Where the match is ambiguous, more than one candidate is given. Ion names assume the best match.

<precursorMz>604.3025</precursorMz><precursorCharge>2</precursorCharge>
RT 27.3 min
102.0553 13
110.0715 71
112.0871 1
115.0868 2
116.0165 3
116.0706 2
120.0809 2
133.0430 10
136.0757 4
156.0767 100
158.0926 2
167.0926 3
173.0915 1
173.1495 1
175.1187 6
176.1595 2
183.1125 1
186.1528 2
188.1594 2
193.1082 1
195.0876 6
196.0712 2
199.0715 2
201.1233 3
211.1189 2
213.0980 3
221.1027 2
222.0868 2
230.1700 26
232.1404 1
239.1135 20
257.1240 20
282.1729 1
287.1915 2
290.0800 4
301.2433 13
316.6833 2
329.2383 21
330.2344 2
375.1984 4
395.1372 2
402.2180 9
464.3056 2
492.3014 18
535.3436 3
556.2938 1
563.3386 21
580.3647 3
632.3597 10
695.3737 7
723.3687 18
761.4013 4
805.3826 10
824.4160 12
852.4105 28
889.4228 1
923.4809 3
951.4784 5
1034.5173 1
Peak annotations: y1 +H (156.0767); y2 +T (257.1240); b1 +[+229.1629]-V (329.2383); b2 +Y (492.3014); b3 +A (563.3386); b4 +C[+57.0215] (723.3687); b5 +E (852.4105); b6 +V (951.4784); y2-H2O (239.1135); b7-H2O (1034.5173); a1 (301.2433); a2 (464.3056); a3 (535.3436); a4 (695.3737); a5 (824.4160); a6 (923.4809); int VT-H2O (183.1125); int VT (201.1233); int C[+57.0215]E (290.0800); int YAC[+57.0215] (395.1372); immonium E (102.0553); immonium H (110.0715); immonium C(cam) (133.0430); immonium Y (136.0757); tag ion (230.1700)
Possible peptides:
- [+229.1629]-VYAC[+57.0215]EVTH	99%
Modified residues: a TMT 6/10/11-plex tag on the N-terminus and carbamidomethylation on C4
Molecular formula: C50[13C]4H83N12[15N]O16S
Mass error: -0.1 ppm
Bonds covered: 7 of 7
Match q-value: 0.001
Measured neutral mass: 1206.590 Da
Residues whose order the peaks leave open: none

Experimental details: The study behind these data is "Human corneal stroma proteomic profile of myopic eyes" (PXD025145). Sample: Homo sapiens. The sample: run type: fraction series; material: corneal stroma tissue (surgical lenticule); clinical group: myopia; tmt channels: low myopia (3 pools) and high myopia (3 pools); fraction: fraction 2. Digestion protease: trypsin. Setup: Q Exactive, HCD.